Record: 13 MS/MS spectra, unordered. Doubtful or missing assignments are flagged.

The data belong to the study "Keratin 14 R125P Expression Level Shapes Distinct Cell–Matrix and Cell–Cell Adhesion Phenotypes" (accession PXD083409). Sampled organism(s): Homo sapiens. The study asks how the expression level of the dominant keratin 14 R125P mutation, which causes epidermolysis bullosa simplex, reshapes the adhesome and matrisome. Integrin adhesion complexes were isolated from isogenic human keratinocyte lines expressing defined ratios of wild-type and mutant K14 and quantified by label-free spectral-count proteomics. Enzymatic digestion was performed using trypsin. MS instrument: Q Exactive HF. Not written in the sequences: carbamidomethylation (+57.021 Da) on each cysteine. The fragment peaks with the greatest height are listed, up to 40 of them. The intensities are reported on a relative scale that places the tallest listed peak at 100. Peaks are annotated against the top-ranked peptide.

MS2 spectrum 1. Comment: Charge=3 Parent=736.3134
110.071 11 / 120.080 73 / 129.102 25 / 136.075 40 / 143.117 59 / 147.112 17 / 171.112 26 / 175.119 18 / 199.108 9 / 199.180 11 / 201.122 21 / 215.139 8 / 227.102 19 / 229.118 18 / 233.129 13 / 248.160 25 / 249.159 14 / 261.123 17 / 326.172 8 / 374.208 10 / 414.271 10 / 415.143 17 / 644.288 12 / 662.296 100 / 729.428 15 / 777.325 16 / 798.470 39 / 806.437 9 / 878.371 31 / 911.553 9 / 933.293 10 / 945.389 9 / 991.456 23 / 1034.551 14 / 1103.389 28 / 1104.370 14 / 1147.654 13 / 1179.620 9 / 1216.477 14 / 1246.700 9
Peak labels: y6 662.30 | F immonium 120.08 | a2 143.12 | y8 878.37 | b9 1103.39 | b2 171.11 | y2 248.16 | y1-H2O 129.10 | y9 991.46 | internal DPSD 415.14 | y1 147.11 | y7 777.33 | b10 1216.48 | y6-H2O 644.29 | internal LT 215.14
Ranking: {"GLFDEEM(ox)NEILTDPSDDTK with a sodium ion in place of a proton (+21.982 Da) (unlocalised)": "high, 90%"}

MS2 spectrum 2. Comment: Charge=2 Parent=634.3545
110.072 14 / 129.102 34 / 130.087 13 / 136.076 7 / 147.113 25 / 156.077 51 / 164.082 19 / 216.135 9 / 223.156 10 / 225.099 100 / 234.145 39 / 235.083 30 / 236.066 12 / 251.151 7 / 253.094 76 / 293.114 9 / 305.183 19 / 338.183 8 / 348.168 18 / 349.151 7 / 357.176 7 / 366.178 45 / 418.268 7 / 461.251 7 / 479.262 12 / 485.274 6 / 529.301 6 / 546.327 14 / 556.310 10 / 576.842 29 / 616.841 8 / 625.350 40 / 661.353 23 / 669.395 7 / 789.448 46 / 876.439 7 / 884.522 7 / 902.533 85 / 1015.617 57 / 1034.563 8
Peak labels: a2 225.10 | y8 902.53 | b2 253.09 | y9 1015.62 | y7 789.45 | b3 366.18 | precursor-H2O 2+ 625.35 | y2 234.15 | y1-H2O 129.10 | b2-H2O 235.08 | y10 2+ 576.84 | y1 147.11 | y6 661.35 | y3 305.18 | b3-H2O 348.17 | H immonium 110.07 | y5 546.33 | y1-NH3 130.09 | b4 479.26 | b2-NH3 236.07 | internal HI-CO 223.16 | y2-H2O 216.14 | b9 1034.56 | a3 338.18 | b4-H2O 461.25 | internal HI 251.15 | y4 418.27 | y8-H2O 884.52 | b3-NH3 349.15 | internal DQL 357.18 | y5-NH3 529.30 | internal IKDQ 485.27
Ranking: {"N(deam)HIIKDQLASK": "very high, 99%"}
Elemental formula: C55H94N16O18
Explained intensity: 87%
Cleavages seen: 10 of 10
Order not shown by the fragments: none

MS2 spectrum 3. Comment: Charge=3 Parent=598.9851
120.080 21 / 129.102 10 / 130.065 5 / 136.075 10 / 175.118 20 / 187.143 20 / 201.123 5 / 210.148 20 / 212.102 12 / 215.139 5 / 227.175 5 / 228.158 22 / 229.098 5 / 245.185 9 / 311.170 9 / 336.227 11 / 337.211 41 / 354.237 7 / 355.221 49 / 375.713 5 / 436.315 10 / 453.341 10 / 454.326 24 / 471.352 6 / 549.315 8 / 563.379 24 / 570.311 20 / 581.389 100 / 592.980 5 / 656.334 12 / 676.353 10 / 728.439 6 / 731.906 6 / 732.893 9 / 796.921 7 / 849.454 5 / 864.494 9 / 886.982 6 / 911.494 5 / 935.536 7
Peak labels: F immonium 120.08 | y1 175.12 | y10 2+ 570.31 | b6 656.33 | y12 2+ 676.35 | y13 2+ 732.89 | y7 728.44 | precursor-H2O 3+ 592.98
Ranking: {"SSRLPDIFEAQIAGLR plus a sodium ion in place of a proton (+21.982 Da), site not determined": "low, 40%"}

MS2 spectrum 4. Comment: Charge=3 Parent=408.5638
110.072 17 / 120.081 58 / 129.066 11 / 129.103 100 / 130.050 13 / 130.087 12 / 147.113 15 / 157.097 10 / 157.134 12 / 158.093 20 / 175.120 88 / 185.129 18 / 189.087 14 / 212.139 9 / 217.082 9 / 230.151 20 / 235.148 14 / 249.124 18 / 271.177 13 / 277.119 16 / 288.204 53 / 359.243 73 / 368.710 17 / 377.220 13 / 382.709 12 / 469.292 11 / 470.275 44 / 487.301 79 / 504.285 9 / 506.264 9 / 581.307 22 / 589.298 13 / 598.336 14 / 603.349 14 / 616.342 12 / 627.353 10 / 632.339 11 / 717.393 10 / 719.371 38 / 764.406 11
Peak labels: y1-H2O 129.10 | y6-NH3 2+ 368.71 | H immonium 110.07 | y1 147.11 | y6 2+ 377.22 | y1-NH3 130.09 | b6 2+ 382.71 | b6 764.41 | b5 627.35
Ranking: {"EQ(deam)VLRHIEAK": "low, 40%"}

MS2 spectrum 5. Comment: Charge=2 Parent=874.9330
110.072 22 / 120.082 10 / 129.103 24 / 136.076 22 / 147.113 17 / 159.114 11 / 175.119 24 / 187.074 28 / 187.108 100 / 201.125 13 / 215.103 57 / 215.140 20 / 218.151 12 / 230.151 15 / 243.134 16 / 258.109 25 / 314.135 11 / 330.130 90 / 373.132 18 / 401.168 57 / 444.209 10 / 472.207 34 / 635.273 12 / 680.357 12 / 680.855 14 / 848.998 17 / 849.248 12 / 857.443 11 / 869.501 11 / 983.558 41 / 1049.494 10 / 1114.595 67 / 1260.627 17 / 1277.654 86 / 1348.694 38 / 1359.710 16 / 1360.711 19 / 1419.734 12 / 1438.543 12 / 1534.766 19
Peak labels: no assignments
Ranking: no peptide assigned

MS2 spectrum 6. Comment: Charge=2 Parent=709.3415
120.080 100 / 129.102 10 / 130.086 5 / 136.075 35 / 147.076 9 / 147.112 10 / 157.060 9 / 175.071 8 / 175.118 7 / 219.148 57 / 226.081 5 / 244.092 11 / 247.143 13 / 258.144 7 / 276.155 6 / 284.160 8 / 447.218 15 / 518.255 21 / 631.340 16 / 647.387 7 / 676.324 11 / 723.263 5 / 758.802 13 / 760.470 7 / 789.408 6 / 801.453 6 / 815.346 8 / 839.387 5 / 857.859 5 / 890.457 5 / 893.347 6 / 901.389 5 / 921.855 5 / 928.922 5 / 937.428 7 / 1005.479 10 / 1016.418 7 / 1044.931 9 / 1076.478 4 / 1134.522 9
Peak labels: y6 676.32 | y9 1005.48 | y10 1134.52 | b3 284.16 | y1 175.12 | y7 789.41 | y8 890.46
Ranking: {"(fo)-AALEDTLAETEAR": "very low, 30%"}

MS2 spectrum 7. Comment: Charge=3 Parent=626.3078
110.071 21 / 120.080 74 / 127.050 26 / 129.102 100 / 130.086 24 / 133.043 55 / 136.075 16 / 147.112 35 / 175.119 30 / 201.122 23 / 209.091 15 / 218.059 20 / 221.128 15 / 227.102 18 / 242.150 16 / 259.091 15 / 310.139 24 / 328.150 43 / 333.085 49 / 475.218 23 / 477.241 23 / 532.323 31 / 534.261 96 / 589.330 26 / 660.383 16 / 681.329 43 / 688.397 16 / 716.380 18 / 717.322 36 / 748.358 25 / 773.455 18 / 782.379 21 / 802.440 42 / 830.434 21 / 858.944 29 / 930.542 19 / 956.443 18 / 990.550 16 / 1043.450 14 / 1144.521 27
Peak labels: y1-H2O 129.10 | a1 133.04 | b3 333.09 | y7 802.44 | y1 147.11 | y5 589.33 | y1-NH3 130.09 | b2 218.06 | y8 930.54 | y6 688.40
Ranking: {"CGDLEEELKNVTNNLK selected as M+1": "low, 55%"}

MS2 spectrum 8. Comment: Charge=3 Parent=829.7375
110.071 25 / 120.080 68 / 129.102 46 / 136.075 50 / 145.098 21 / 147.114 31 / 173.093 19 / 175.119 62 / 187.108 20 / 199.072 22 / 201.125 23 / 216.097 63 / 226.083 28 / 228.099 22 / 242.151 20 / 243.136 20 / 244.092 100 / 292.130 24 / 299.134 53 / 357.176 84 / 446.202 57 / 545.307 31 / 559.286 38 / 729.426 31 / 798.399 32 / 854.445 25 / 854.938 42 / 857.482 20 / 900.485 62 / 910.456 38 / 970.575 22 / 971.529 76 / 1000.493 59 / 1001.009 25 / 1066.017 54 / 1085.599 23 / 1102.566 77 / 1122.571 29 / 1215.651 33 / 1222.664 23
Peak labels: b2 244.09 | b3 357.18 | a2 216.10 | y1 175.12 | y16 2+ 1000.49 | y17 2+ 1066.02 | Y immonium 136.08 | y14 2+ 854.94 | y15-NH3 2+ 910.46 | y13 2+ 798.40 | y4 545.31 | y6 729.43 | y18 2+ 1122.57 | b2-H2O 226.08 | H immonium 110.07 | internal YQ 292.13 | y9 1085.60 | y10 1222.66 | y8 970.58 | y7 857.48 | internal QL 242.15 | internal EL 243.14
Ranking: {"NELMYQLEQ(deam)DHDLQAILQER": "moderate, 75%", "NELMYQ(deam)LEQDHDLQAILQER": "very low, 20%"}
Localization is not certain.

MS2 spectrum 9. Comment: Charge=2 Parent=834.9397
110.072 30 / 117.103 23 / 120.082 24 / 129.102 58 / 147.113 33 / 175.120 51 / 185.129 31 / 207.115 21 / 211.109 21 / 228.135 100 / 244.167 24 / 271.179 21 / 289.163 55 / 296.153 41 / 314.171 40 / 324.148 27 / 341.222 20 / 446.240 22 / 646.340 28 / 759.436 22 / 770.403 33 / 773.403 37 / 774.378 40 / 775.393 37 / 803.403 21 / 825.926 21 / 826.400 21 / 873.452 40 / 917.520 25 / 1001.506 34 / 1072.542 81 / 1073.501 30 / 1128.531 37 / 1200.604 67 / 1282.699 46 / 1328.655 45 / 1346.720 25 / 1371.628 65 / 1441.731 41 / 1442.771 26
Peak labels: b2 228.14 | y9 1072.54 | y10 1200.60 | y2 289.16 | y1 175.12 | y11 1328.66 | y7 873.45 | y6 774.38 | y8 1001.51 | b2-NH3 211.11 | b3 341.22
Ranking: {"VQLQQAQVQELN(deam)NR": "high, 85%", "VQLQQAQVQ(deam)ELNNR": "very low, 5%", "VQLQQAQVQELNN(deam)R": "very low, 5%"}
Localization is not certain.
Elemental formula: C69H117N23O25
Explained intensity: 38%
Cleavages seen: 9 of 13
Order not shown by the fragments: V1-Q2, Q9-N12

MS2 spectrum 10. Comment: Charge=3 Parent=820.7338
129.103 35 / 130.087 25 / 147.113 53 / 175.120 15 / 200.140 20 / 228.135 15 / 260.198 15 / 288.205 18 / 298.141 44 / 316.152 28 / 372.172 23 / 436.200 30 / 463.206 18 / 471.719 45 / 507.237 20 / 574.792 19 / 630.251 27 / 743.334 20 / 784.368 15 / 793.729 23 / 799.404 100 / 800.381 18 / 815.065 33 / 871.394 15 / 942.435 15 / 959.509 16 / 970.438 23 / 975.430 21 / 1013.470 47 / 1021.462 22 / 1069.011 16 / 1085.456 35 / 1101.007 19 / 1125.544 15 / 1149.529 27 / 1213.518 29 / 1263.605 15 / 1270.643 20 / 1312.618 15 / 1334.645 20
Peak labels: no assignments
Ranking: unidentified

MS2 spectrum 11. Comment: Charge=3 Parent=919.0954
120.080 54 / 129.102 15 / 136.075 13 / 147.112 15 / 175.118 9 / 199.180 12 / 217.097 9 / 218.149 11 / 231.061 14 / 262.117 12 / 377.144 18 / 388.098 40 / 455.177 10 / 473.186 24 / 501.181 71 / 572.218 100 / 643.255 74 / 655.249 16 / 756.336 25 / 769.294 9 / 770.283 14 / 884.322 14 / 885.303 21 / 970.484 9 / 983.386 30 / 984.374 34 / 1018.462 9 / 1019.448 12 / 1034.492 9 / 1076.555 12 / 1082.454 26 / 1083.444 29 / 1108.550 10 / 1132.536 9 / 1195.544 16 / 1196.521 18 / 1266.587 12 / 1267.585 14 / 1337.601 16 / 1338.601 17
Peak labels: F immonium 120.08 | b3 377.14 | y1-H2O 129.10 | y1 147.11 | Y immonium 136.08 | b2 262.12 | y2 218.15 | y18 2+ 1034.49
Ranking: {"FNDYFEFPRELDM(ox)EPYTVAGVAK selected as M+1": "very low, 30%"}

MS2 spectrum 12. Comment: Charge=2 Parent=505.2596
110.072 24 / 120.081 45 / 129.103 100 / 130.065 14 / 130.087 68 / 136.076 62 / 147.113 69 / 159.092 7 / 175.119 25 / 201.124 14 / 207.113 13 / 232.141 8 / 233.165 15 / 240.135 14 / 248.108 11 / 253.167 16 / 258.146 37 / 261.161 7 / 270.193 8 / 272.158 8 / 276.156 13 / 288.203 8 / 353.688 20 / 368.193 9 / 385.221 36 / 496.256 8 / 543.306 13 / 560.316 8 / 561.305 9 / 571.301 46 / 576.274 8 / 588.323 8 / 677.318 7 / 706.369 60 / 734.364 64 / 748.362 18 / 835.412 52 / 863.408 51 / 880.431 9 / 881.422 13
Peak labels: y1-H2O 129.10 | y1 147.11 | y1-NH3 130.09 | b5 734.36 | Y immonium 136.08 | a5 706.37 | a6 835.41 | b6 863.41 | b4 571.30 | y2-H2O 258.15 | b3 385.22 | b2-NH3 253.17 | a4 543.31 | y2 276.16 | b3-NH3 368.19 | precursor-H2O 2+ 496.26 | b2 270.19 | W immonium 159.09
Ranking: {"IRDWYQ(deam)K": "very high, 99%"}
Elemental formula: C47H68N12O13
Explained intensity: 70%
Cleavages seen: 5 of 6
Order not shown by the fragments: I1-R2

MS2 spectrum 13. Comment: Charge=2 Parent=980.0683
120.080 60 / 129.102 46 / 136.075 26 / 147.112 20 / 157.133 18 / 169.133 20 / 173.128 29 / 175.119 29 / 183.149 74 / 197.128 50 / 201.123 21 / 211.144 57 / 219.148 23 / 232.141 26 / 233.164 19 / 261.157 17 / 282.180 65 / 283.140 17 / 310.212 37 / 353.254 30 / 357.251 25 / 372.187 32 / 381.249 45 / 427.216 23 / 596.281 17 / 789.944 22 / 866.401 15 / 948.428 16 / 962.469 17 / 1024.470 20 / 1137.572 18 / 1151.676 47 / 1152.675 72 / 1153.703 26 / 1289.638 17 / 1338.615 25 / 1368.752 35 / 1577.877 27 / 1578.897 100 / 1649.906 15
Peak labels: y14 1578.90 | y10 1152.68 | internal PLA 282.18 | b2 197.13 | y1-H2O 129.10 | b4 381.25 | b3 310.21 | y12 1368.75 | a4 353.25 | y3 357.25 | internal PITD 427.22 | y14 2+ 789.94 | a2 169.13 | y1 147.11 | y15 1649.91
Ranking: {"VPLAPITDPQ(deam)QLQLSPLK": "very low, 30%", "VPLAPITDPQQLQ(deam)LSPLK": "very low, 25%", "VPLAPITDPQQ(deam)LQLSPLK": "very low, 20%"}
Localization is not certain.